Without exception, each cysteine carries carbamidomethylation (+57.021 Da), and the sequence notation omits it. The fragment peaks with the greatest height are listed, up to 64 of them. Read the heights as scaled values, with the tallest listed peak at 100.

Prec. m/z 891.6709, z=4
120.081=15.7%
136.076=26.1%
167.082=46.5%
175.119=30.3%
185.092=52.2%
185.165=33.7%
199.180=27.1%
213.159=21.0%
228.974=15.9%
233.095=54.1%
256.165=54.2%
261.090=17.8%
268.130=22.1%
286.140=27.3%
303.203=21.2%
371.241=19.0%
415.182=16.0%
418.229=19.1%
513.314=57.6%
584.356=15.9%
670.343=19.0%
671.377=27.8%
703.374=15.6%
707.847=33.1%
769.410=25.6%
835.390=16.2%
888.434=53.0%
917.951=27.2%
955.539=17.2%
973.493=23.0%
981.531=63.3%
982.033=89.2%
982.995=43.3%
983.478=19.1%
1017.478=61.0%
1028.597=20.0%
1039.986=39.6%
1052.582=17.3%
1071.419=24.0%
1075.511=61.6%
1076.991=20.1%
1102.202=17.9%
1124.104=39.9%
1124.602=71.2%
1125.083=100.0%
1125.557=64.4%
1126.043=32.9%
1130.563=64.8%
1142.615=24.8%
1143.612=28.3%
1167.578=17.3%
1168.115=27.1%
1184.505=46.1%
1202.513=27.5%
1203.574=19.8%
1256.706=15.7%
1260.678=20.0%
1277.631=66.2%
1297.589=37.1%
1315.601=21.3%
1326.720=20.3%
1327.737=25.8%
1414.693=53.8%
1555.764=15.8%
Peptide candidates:
#1 EMEGQFEHTLIVADEGSYLHFIEGCSAPQLR	99%
Modified residues: only the fixed ones
Chemical formula: C156H235N41O51S2
Monoisotopic mass: 3562.6497 Da
Explained intensity: 35%
Backbone bonds with an ion: 13 of 30
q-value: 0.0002
Fragment assignments: 120.081 [imm F], 136.076 [imm Y], 175.119 [y1], 233.095 [a2], 261.090 [b2], 286.140 [internal VAD], 415.182 [internal VADE], 513.314 [y4], 584.356 [y5], 671.377 [y6], 888.434 [y8], 917.951 [y16²⁺], 1017.478 [y9], 1039.986 [y18²⁺], 1071.419 [b9-H2O], 1130.563 [y10], 1184.505 [b10-H2O], 1202.513 [b10], 1277.631 [y11], 1297.589 [b11-H2O], 1315.601 [b11]

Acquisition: Sample details: organism: Metallosphaera javensis; material: whole cells; treatment: none (host monoculture). Digestion protease: trypsin. For these measurements the instrument was Orbitrap Exploris 480 and fragmentation was done by HCD.